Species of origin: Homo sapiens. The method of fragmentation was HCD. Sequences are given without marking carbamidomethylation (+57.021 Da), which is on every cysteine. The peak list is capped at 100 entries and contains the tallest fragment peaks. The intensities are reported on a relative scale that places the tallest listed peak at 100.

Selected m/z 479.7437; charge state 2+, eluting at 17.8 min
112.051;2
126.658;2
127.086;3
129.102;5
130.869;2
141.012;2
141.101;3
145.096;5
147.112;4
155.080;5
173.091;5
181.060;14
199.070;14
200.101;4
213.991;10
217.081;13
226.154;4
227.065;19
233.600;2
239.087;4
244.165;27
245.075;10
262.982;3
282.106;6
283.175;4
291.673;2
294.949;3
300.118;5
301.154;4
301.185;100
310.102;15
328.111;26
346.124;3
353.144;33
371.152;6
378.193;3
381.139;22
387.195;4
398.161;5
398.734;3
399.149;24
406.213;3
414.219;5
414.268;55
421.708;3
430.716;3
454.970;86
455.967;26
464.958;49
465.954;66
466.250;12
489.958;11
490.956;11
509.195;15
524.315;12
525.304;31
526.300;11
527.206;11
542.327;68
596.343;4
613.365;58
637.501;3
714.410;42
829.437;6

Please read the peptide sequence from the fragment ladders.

The neutral mass is 957.473 Da for the 2+ precursor at m/z 479.7437.

y-ion series, C-terminus onward, starting at 19.018 (water plus a proton):
y1 147.112: +128.094 = K
y2 244.165: +97.053 = P
y3 301.185: +57.020 = G
y4 414.268: +113.083 = L/I
y5 542.327: +128.059 = Q
y6 613.365: +71.038 = A
y7 714.410: +101.045 = T
y8 829.437: +115.027 = D
Last y ion to whole peptide (MH+): 129.04 = E

Stepping through the b ions from the N-terminus, beginning from a proton (1.007):
b2 245.075: +244.068 = possibly D + E
b3 346.124: +101.049 = T

This spectrum was matched to EDTAQIGPK, which has a computed mass of 957.477 Da. The steps do not tell L from I, so the letters chosen there are not shown by the ladders.

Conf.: 99%
What each peak is:
  127.086 internal GP-CO
  129.102 y1-H2O+
  145.096 internal TA-CO
  147.112 y1+
  155.080 internal GP
  173.091 internal TA
  200.101 internal AQ
  217.081 a2+
  226.154 y2-H2O+
  227.065 b2-H2O+
  244.165 y2+
  245.075 b2+
  283.175 y3-H2O+
  301.185 y3+
  328.111 b3-H2O+
  346.124 b3+
  399.149 b4-H2O+
  406.213 y8-H2O++
  414.268 y4+
  525.304 y5-NH3+
  527.206 b5-H2O+
  542.327 y5+
  596.343 y6-NH3+
  613.365 y6+
  714.410 y7+
  829.437 y8+